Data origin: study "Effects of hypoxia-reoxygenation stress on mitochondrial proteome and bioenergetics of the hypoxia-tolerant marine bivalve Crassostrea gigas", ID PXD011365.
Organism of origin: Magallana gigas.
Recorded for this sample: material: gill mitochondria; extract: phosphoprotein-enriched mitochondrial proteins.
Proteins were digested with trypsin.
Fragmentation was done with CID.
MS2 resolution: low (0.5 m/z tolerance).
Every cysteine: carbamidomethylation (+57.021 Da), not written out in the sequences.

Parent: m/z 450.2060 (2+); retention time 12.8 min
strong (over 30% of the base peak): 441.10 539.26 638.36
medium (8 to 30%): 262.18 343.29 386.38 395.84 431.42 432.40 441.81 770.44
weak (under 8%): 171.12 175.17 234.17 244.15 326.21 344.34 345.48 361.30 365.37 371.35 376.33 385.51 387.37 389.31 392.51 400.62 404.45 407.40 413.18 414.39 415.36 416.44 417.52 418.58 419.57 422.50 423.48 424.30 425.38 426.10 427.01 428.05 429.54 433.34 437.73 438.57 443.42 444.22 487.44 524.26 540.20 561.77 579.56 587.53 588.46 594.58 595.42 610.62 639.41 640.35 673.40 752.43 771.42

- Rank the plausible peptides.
    CTVYNSR (confidence 95%)

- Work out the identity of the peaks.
  y1 at 175.17; y3 at 376.33; y4 at 539.26; b3 at 361.30; b4 at 524.26; b3-H2O at 343.29; a2 at 234.17; b2 or y2 at 262.18; y5 or b5 at 638.36; precursor-H2O++ at 441.10; y4 13C at 540.20

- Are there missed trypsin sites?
  The peptide contains none.

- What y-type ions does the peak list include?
  y1, y3 and y4.

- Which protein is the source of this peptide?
  Uncharacterized protein (CGI_10028685, K1S139), residues 53 to 59; number of other genes with the same peptide: 1.